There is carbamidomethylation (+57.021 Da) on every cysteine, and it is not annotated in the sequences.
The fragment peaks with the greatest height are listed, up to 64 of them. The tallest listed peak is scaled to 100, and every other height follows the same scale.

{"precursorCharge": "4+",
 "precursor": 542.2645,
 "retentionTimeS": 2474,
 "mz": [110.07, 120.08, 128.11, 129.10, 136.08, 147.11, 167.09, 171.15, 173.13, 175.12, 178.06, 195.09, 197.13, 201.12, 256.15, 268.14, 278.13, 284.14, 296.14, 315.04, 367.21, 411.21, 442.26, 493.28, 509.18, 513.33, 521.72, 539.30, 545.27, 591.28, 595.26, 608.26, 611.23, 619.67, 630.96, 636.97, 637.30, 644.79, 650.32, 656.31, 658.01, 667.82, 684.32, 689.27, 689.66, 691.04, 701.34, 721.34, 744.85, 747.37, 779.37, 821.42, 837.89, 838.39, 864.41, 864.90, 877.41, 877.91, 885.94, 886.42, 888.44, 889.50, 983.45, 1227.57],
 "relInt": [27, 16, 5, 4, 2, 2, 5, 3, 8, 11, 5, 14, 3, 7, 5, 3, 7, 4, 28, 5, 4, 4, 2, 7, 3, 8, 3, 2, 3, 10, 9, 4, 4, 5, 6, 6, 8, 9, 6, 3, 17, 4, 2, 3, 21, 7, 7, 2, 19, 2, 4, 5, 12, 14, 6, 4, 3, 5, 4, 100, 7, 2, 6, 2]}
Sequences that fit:
- VTGHPWSLVFCTSRDGFSL (high)
Precursor error: -3.5 ppm | Intensity explained: 55% | Protein: TLD domain-containing protein 2 (TLDC2, A0PJX2) | Position in protein: 72-90 | Organism: Homo sapiens
Annotation: [(521.72, "y9++"), (595.26, "y10++"), (644.79, "y11++"), (701.34, "y12++"), (744.85, "y13++"), (837.89, "y14++"), (886.42, "y15++"), (636.97, "y16+++"), (983.45, "y17++"), (689.66, "y18+++"), (201.12, "b2"), (864.41, "y8-H2O"), (877.41, "y15-H2O++"), (877.91, "y15-NH3++"), (684.32, "b12-H2O++"), (173.13, "a2"), (110.07, "immonium H"), (120.08, "immonium F"), (637.30, "y16+++ iso1"), (838.39, "y14++ iso1")]

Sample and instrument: The analysed material came from Homo sapiens. Tandem mass spectra were obtained by HCD.